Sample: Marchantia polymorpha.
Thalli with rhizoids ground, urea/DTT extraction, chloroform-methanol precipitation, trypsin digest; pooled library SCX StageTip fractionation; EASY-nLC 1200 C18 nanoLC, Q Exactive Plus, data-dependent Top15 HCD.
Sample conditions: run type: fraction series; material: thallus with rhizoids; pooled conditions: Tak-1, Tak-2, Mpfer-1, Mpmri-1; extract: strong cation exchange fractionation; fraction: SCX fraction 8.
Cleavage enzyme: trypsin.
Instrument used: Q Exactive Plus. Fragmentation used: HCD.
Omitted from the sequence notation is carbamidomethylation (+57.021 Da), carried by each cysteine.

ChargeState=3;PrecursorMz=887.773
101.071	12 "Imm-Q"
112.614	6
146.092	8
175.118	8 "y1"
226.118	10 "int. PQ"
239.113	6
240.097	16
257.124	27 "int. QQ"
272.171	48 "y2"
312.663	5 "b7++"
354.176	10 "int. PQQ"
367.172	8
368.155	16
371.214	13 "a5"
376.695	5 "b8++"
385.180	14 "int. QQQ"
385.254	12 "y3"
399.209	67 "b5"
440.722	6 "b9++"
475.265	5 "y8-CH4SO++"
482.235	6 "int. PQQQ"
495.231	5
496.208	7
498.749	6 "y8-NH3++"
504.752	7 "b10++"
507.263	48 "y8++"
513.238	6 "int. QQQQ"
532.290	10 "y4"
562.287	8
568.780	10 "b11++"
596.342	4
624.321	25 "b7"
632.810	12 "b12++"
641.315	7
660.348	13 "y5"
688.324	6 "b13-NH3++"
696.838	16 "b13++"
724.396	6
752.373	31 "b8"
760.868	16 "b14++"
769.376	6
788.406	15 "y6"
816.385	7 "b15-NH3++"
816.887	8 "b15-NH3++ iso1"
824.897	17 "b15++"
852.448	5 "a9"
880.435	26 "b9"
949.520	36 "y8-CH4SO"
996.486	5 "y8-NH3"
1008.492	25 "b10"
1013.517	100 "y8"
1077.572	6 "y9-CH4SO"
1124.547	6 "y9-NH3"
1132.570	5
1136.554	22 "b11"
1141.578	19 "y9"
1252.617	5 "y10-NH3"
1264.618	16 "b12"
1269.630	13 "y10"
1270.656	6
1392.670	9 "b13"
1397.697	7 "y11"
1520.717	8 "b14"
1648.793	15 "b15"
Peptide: RGGGAPQQQQQQQQQPQQQM(+15.99)LPR [99%]
Chemical formula: C107H177N41O37S
Cleavages seen: 16 of 22
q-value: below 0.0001
Measured neutral mass: 2660.297 Da